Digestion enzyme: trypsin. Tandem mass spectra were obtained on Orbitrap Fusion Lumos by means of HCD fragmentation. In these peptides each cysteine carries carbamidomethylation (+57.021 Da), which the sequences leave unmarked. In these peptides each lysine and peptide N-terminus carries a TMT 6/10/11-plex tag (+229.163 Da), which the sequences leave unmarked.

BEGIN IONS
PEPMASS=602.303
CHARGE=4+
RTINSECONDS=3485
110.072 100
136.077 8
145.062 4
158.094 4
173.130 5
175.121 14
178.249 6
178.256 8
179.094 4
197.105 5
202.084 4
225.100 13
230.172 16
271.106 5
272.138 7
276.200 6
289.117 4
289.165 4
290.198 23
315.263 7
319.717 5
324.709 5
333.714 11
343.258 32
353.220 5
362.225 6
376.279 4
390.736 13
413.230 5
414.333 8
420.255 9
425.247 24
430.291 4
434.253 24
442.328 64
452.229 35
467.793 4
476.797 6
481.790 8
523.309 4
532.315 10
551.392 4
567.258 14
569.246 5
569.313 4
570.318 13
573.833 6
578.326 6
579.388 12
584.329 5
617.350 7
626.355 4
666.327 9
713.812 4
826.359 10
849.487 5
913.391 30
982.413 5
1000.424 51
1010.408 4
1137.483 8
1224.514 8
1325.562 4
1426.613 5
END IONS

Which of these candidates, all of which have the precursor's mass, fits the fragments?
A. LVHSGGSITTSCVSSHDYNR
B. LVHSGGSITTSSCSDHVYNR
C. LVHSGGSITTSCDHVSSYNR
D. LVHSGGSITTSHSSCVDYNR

D, that is, LVHSGGSITTSHSSCVDYNR.

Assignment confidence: 99%
Peaks accounted for:
110.072 imm. H
136.077 imm. Y
145.062 internal-SG
158.094 y(1)-NH3
175.121 y(1)
197.105 internal-HS-CO
202.084 internal-SGG
225.100 internal-HS
230.172 tag ion
272.138 y(2)-NH3
289.117 internal-SGGS
289.165 y(2)
290.198 b(3) 2+
315.263 a(1)
324.709 b(4)-H2O 2+
333.714 b(4) 2+
343.258 b(1)
353.220 b(5)-H2O 2+
362.225 b(5) 2+
390.736 b(6) 2+
414.333 a(2)
425.247 b(7)-H2O 2+
434.253 b(7) 2+
442.328 b(2)
452.229 y(3)
481.790 b(8)-H2O 2+
532.315 b(9)-H2O 2+
551.392 a(3)
567.258 y(4)
569.246 y(9) 2+
579.388 b(3)
626.355 b(11)-H2O 2+
666.327 y(5)
713.812 y(12) 2+
826.359 y(6)
849.487 b(7)-H2O
913.391 y(7)
982.413 y(8)-H2O
1000.424 y(8)
1137.483 y(9)
1224.514 y(10)
1325.562 y(11)
1426.613 y(12)